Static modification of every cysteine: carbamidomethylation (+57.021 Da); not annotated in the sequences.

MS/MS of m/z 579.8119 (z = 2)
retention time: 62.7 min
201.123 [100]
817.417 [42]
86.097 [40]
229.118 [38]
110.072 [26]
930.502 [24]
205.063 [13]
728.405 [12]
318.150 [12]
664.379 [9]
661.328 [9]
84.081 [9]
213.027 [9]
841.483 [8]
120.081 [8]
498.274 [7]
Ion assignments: 84.08 [imm. K-NH3], 86.10 [imm. L/I], 110.07 [imm. H], 201.12 [a(2)], 229.12 [b(2)], 661.33 [y(5)], 817.42 [y(7)], 930.50 [y(8)]
Peptide: DILGVYHVDK, fairly confident
Modified residues: none
Calculated monoisotopic mass: 1157.6081 Da
Precursor error: +1.0 ppm
Bond coverage: 3 of 9
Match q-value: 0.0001
Observed mass: 1157.609 Da
Order taken from the database: D1-I2, G4-V5, Y6-K10

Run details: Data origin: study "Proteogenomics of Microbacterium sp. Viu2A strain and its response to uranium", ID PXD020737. The origin of the sample is Microbacterium sp. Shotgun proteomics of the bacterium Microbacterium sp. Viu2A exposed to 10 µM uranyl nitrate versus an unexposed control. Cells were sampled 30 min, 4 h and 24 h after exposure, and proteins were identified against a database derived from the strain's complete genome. Conditions of this sample: strain: Viu2A. Proteolysis: trypsin. The peptides were measured on Q Exactive HF.